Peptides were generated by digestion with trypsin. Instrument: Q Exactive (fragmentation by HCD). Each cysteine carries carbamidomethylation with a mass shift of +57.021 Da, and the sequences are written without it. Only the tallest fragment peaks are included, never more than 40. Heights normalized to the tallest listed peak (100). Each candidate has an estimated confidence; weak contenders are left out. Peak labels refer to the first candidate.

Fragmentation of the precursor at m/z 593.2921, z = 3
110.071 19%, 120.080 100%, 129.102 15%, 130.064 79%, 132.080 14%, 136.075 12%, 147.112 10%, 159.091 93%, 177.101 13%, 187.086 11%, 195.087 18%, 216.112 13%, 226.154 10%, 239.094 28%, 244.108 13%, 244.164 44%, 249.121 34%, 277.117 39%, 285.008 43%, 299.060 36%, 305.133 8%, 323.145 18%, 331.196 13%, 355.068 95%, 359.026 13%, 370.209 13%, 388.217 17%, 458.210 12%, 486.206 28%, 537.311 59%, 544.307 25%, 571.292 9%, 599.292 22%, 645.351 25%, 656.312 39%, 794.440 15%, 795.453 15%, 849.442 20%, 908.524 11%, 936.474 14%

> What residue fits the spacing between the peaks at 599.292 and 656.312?
The gap is 57.020, which matches glycine (G), residue mass 57.021.

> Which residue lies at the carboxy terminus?
The residue is lysine (K).

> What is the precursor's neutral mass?
1776.854 Da; that is (m/z − 1.00728) times 3.

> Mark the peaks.
110.071 (Imm-H); 120.080 (Imm-F); 129.102 (y1-H2O); 136.075 (Imm-Y); 147.112 (y1); 159.091 (Imm-W); 195.087 (b2); 216.112 (internal-GW-CO); 226.154 (y2-H2O); 244.108 (internal-GW); 244.164 (y2); 249.121 (internal-FT); 305.133 (b3-H2O); 323.145 (b3); 331.196 (y3); 370.209 (y4-H2O); 388.217 (y4); 458.210 (a4); 486.206 (b4); 544.307 (y6); 571.292 (a5); 599.292 (b5); 645.351 (y7); 656.312 (b6); 849.442 (y9); 936.474 (y10)

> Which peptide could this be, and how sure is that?
HGQYIGWSGFTGVGSPK
Est. probability: 99%

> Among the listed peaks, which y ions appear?
y1, y2, y3, y4, y6, y7, y9 and y10.